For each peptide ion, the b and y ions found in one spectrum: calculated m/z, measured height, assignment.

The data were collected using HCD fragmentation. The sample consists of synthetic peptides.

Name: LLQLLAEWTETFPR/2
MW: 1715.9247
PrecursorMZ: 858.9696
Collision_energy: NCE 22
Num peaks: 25
175.12 2 y1
227.18 6 b2
272.17 49 y2
355.23 41 b3
419.24 34 y3
468.32 40 b4
520.29 18 y4
581.40 57 b5
649.33 31 y5
652.44 39 b6
745.89 36 y12²⁺
750.38 40 y6
781.48 30 b7
802.43 3 y13²⁺
936.46 56 y7
967.56 22 b8
1065.50 60 y8
1068.61 15 b9
1136.54 100 y9
1197.65 6 b10
1249.62 35 y10
1298.70 11 b11
1362.71 16 y11
1445.77 4 b12
1490.76 2 y12

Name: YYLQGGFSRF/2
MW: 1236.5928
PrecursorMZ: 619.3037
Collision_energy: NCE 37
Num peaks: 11
166.09 22 y1
322.19 4 y2
327.13 51 b2
409.22 12 y3
440.22 5 b3
556.29 7 y4
613.31 14 y5
670.33 100 y6
798.39 88 y7
911.47 84 y8
1074.54 16 y9

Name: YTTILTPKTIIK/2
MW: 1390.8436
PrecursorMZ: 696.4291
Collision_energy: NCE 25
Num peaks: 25
147.11 25 y1
260.20 14 y2
265.12 27 b2
366.17 20 b3
373.28 3 y3
400.77 1 y7²⁺
457.31 4 y8²⁺
474.33 5 y4
479.25 22 b4
513.85 13 y9²⁺
564.37 86 y10²⁺
566.83 2 b10²⁺
592.33 11 b5
602.42 2 y5
614.90 32 y11²⁺
693.38 8 b6
699.48 71 y6
800.52 95 y7
913.61 100 y8
1019.58 2 b9
1026.69 25 y9
1127.74 36 y10
1132.66 15 b10
1228.79 3 y11
1245.75 18 b11

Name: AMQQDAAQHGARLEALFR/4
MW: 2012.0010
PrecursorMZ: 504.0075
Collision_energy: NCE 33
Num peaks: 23
175.12 18 y1
203.08 12 b2
322.19 3 y2
331.14 3 b3
390.56 19 y10³⁺
433.24 1 y11³⁺
435.27 3 y3
452.77 4 y7²⁺
456.92 14 y12³⁺
480.60 19 y13³⁺
488.29 8 y8²⁺
506.31 10 y4
516.80 67 y9²⁺
518.94 22 y14³⁺
561.63 1 y15³⁺
585.33 100 y10²⁺
635.35 3 y5
649.36 42 y11²⁺
684.88 50 y12²⁺
720.40 49 y13²⁺
748.44 8 y6
777.91 69 y14²⁺
841.94 12 y15²⁺

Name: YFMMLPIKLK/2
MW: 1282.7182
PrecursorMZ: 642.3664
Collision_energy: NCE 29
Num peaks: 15
147.11 10 y1
260.20 7 y2
311.14 77 b2
388.29 14 y3
442.18 31 b3
487.30 16 y8²⁺
560.83 14 y9²⁺
573.22 6 b4
598.43 86 y5
686.30 2 b5
711.51 37 y6
842.55 51 y7
973.59 100 y8
1120.66 13 y9
1137.62 4 b9

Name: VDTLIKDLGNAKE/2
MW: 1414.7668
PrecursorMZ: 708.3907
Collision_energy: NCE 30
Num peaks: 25
148.06 15 y1
215.10 2 b2
276.16 50 y2
316.15 100 b3
347.19 16 y3
429.23 66 b4
437.74 5 y8²⁺
494.28 5 y9²⁺
518.26 19 y5
535.30 3 b10²⁺
542.32 17 b5
550.82 16 y10²⁺
570.82 2 b11²⁺
631.34 26 y6
634.86 6 b12²⁺
670.41 2 b6
746.37 32 y7
785.44 19 b7
874.46 58 y8
898.52 9 b8
955.55 6 b9
987.55 31 y9
1069.59 16 b10
1100.63 11 y10
1140.63 18 b11

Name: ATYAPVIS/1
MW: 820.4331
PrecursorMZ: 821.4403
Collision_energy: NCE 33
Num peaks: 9
173.09 7 b2
219.13 46 y2
336.16 62 b3
407.19 42 b4
415.26 100 y4
486.29 7 y5
504.25 22 b5
603.31 19 b6
716.40 4 b7

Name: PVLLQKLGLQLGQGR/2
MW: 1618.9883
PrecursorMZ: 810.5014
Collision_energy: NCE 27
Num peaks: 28
175.12 2 y1
197.13 19 b2
232.14 7 y2
310.21 46 b3
360.20 2 y3
417.22 21 y4
423.30 22 b4
530.30 17 y5
535.33 4 y10²⁺
551.36 27 b5
599.36 7 y11²⁺
655.90 21 y12²⁺
658.36 22 y6
679.45 29 b6
712.44 55 y13²⁺
761.98 9 y14²⁺
771.45 15 y7
792.53 48 b7
828.47 100 y8
849.56 9 b8
941.55 79 y9
962.64 13 b9
1069.65 47 y10
1090.70 7 b10
1197.71 47 y11
1203.78 7 b11
1310.79 19 y12
1423.87 5 y13

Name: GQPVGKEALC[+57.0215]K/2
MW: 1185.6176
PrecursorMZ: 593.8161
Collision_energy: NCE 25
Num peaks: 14
147.11 2 y1
186.09 18 b2
283.14 1 b3
307.14 3 y2
382.21 2 b4
491.26 2 y4
501.28 100 y9²⁺
620.31 2 y5
696.37 1 b7
805.42 9 y7
880.49 2 b9
904.49 3 y8
1001.54 36 y9
1040.52 1 b10

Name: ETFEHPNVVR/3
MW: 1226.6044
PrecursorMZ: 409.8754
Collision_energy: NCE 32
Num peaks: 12
175.12 11 y1
274.19 5 y2
292.68 14 y5²⁺
361.21 23 y6²⁺
373.26 5 y3
425.73 8 y7²⁺
487.30 13 y4
499.26 14 y8²⁺
549.79 2 y9²⁺
584.35 100 y5
721.41 9 y6
850.45 2 y7